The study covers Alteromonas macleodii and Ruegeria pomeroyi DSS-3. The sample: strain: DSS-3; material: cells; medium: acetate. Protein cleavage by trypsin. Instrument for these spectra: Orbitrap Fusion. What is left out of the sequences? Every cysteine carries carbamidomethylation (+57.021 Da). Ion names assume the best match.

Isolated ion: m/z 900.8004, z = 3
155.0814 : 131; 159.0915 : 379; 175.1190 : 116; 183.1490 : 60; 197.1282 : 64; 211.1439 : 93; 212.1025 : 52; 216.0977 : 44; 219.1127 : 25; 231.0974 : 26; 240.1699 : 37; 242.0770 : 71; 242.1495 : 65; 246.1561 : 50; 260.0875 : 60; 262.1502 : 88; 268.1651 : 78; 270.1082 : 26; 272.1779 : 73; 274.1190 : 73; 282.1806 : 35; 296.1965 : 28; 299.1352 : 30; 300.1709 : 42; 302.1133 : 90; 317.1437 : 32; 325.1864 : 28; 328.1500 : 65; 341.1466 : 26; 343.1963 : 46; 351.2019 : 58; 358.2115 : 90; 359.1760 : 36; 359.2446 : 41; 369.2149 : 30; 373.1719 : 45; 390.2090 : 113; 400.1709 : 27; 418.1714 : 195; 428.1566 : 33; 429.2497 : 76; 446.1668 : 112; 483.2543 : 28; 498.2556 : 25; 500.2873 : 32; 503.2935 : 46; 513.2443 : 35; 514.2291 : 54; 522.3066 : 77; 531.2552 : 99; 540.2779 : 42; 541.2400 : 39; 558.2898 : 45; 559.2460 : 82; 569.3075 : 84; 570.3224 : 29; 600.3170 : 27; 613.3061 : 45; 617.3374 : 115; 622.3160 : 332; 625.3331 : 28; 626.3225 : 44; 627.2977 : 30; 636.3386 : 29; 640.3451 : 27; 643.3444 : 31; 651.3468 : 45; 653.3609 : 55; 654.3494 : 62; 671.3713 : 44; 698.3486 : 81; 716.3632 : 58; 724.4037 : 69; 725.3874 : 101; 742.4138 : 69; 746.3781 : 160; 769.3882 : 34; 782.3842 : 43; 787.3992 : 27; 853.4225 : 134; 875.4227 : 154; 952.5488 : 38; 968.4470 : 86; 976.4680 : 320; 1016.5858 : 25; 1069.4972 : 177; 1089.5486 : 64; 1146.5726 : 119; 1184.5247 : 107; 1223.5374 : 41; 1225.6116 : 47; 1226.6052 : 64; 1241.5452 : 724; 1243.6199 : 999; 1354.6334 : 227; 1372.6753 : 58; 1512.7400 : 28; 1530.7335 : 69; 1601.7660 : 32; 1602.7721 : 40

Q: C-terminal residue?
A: R, that is, arginine.

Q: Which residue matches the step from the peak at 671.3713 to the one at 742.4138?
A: The separation is 71.0425, consistent with alanine (A) at residue mass 71.0371.

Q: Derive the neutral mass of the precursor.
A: From (m/z − 1.00728) × 3 we get 2699.379 Da.

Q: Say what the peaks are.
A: 175.1190 y1 +R, 262.1502 y2 +S, 390.2090 y3 +Q, 503.2935 y4 +I, 617.3374 y5 +N, 746.3781 y6 +E, 875.4227 y7 +E, 976.4680 y8 +T, 1089.5486 y9 +L, 1146.5726 y10 +G, 1243.6199 y11 +P, 622.3160 y11^2, 1372.6753 y12 +E, 1530.7335 y14 +GT, 1601.7660 y15 +A, 242.1495 b3 +AAV, 343.1963 b4 +T, 558.2898 b6 +NT, 671.3713 b7 +L, 742.4138 b8 +A, 952.5488 b10 +PL, 600.3170 y5-17, 300.1709 y5-18^2, 1225.6116 y11-18, 1226.6052 y11-17, 613.3061 y11-18^2, 1512.7400 y14-18, 325.1864 b4-18, 540.2779 b6-18, 653.3609 b7-18, 654.3494 b7-17, 724.4037 b8-18, 725.3874 b8-17, 155.0814 internal PG, 183.1490 internal PL-28, 211.1439 internal PL, 216.0977 internal TN, 219.1127 internal FA, 231.0974 internal TE, 268.1651 internal PGL, 282.1806 internal LAP, 299.1352 internal TNT-18, 317.1437 internal TNT, 328.1500 internal TEP, 358.2115 internal PLF, 369.2149 internal PGLT, 429.2497 internal APLF, 498.2556 internal PGLTE, 627.2977 internal PGLTEE, 1602.7721 y15 13C

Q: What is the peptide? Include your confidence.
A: AAVTNTLAPLFAGTEPGLTEENIQSR - very strong
Looks chimeric with: GSDWLGDTDAMEYLAR/2 at m/z 900.40, with 246.1561 y2, 260.0875 b3, 446.1668 b4, 522.3066 y4, 559.2460 b5, 651.3468 y5, 782.3842 y6, 853.4225 y7, 968.4470 y8, 1069.4972 y9, 1184.5247 y10, 1241.5452 y11, 1354.6334 y12